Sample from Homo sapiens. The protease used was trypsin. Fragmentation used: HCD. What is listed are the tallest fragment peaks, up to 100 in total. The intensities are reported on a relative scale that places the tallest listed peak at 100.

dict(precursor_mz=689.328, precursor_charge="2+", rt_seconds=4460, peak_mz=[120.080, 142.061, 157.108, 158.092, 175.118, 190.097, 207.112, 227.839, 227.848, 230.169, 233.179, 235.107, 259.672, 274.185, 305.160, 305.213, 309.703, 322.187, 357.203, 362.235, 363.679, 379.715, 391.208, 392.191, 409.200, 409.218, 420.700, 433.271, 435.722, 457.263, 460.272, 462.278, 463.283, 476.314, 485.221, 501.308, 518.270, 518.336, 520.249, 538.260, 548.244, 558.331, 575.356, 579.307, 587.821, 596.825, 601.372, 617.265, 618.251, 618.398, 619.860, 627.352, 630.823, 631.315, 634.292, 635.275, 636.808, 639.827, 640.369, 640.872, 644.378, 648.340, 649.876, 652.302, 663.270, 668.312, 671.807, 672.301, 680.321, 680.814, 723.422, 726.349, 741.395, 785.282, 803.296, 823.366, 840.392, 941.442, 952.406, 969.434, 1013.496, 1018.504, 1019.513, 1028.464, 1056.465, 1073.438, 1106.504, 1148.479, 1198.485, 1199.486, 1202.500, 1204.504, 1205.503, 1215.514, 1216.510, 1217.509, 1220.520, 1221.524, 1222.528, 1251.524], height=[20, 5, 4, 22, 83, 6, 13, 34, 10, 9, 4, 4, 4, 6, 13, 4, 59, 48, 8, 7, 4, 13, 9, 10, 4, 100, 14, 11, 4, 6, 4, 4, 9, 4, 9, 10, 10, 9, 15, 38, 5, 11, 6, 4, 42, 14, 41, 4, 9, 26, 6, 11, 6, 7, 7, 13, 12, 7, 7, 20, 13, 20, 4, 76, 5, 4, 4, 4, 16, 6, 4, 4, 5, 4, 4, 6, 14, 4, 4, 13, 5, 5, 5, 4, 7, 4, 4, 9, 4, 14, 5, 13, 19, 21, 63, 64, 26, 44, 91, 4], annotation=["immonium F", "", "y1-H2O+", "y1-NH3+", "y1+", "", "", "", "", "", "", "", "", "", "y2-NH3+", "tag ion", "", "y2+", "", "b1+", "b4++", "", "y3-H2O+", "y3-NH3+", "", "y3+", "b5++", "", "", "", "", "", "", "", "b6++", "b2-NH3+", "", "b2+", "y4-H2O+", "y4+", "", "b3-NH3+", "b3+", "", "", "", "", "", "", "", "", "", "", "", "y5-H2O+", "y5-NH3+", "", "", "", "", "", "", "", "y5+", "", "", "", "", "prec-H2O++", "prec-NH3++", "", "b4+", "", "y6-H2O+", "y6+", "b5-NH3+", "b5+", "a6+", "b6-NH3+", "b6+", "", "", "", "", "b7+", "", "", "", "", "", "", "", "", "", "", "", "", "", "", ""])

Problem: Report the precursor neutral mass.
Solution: That works out to 1376.641 Da: (m/z − 1.00728) × 2.

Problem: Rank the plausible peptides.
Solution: [+304.2071]-GRGC[+47.9847]NESFR (prob. 0.90)

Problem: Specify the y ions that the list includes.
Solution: y1, y2, y3, y4, y5 and y6.

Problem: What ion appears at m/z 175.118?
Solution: Ion y1+ is the peak at m/z 175.118: the last residue (R), charge 1+.

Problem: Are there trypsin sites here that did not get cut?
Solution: Count: 1. Location: after R2.